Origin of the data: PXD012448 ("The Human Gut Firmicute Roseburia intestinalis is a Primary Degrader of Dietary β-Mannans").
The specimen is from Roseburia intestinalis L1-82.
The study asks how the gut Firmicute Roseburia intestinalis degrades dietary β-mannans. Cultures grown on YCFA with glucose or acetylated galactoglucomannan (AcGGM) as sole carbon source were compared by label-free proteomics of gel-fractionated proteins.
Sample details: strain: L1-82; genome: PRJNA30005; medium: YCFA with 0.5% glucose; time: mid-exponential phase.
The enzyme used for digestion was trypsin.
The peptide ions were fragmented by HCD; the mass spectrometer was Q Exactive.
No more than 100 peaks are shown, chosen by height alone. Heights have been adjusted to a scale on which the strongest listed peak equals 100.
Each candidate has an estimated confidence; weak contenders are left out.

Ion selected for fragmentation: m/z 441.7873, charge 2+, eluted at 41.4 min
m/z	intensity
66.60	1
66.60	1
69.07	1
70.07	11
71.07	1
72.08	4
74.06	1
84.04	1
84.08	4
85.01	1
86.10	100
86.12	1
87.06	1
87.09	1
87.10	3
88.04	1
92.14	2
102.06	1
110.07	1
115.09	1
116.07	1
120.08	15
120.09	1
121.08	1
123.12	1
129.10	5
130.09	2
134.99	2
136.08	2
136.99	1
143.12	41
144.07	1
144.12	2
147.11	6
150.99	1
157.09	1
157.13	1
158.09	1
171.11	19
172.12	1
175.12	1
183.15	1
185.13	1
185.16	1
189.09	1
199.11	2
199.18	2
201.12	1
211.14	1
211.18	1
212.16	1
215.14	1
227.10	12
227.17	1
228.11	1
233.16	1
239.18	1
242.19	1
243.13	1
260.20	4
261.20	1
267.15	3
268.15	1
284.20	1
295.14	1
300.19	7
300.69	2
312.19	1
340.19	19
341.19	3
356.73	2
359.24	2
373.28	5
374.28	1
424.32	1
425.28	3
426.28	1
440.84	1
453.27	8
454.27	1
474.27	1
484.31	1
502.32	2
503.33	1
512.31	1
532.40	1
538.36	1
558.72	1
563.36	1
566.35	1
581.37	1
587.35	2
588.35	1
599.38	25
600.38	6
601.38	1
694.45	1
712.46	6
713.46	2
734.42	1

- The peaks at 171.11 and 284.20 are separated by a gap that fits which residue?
  The peaks are 113.09 apart, matching leucine or isoleucine (L/I) with residue mass 113.08.

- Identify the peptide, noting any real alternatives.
  - GLLPELLK	0.99

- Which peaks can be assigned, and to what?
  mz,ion
147.11,y_1
260.20,y_2
373.28,y_3
502.32,y_4
599.38,y_5
300.19,y_5^2
712.46,y_6
356.73,y_6^2
171.11,b_2
284.20,b_3
129.10,y_1-H2O
130.09,y_1-NH3
242.19,y_2-H2O
484.31,y_4-H2O
581.37,y_5-H2O
694.45,y_6-H2O
143.12,a_2
183.15,internal LP-CO
199.11,internal PE-CO
199.18,internal LL-CO
211.14,internal LP
215.14,internal EL-CO
227.10,internal PE
227.17,internal LL
243.13,internal EL
340.19,internal LPE
453.27,internal LLPE
70.07,Imm-P
84.04,Imm-E-H2O
84.08,Imm-K-NH3
86.10,Imm-L/I
102.06,Imm-E
71.07,Imm-P iso1
144.12,a_2 iso1
172.12,b_2 iso1
228.11,internal PE iso1
261.20,y_2 iso1
300.69,y_5^2 iso1
341.19,internal LPE iso1
374.28,y_3 iso1
454.27,internal LLPE iso1
503.33,y_4 iso1
600.38,y_5 iso1
601.38,y_5 iso2
713.46,y_6 iso1

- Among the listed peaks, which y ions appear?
  y1, y2, y3, y4, y5 and y6.

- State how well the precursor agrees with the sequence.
  By calculation the m/z is 441.7866, which means an error of +1.6 ppm.